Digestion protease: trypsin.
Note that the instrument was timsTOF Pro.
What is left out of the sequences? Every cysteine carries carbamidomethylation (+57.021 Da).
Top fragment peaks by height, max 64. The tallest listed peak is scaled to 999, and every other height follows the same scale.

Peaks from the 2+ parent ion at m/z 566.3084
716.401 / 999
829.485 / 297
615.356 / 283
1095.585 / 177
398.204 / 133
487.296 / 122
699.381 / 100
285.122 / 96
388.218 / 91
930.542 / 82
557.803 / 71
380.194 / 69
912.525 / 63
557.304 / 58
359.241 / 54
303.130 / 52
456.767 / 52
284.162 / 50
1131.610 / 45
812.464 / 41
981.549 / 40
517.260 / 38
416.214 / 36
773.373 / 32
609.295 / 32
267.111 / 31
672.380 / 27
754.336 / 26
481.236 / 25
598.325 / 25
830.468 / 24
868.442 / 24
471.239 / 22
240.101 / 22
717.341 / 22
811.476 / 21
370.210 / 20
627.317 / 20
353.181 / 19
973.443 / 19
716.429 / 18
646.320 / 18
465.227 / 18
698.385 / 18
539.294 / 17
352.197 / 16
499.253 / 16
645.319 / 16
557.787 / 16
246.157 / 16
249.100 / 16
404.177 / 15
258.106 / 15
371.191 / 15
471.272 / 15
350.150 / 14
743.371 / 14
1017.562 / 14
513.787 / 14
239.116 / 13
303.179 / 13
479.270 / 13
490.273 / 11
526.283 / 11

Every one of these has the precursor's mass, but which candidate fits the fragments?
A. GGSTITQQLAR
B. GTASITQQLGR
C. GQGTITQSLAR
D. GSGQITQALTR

Choose A, GGSTITQQLAR. Per candidate, the matched b and y ions number 13 for A, 0 for B, 3 for C and 2 for D.

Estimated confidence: 99%
Ion assignments:
| m/z | ion |
|---|---|
| 246.157 | y2 |
| 285.122 | b4-18 |
| 303.130 | b4 |
| 359.241 | y3 |
| 370.210 | int(QQL) |
| 388.218 | a5 |
| 398.204 | b5-18 |
| 416.214 | b5 |
| 456.767 | y8-18^2 |
| 487.296 | y4 |
| 499.253 | b6-18 |
| 517.260 | b6 |
| 557.304 | precursor-18^2 |
| 557.803 | precursor-17^2 |
| 598.325 | y5-17 |
| 615.356 | y5 |
| 627.317 | b7-18 |
| 645.319 | b7 |
| 698.385 | y6-18 |
| 699.381 | y6-17 |
| 716.401 | y6 |
| 773.373 | b8 |
| 811.476 | y7-18 |
| 812.464 | y7-17 |
| 829.485 | y7 |
| 868.442 | b9-18 |
| 912.525 | y8-18 |
| 930.542 | y8 |
| 1017.562 | y9 |
| 1131.610 | precursor |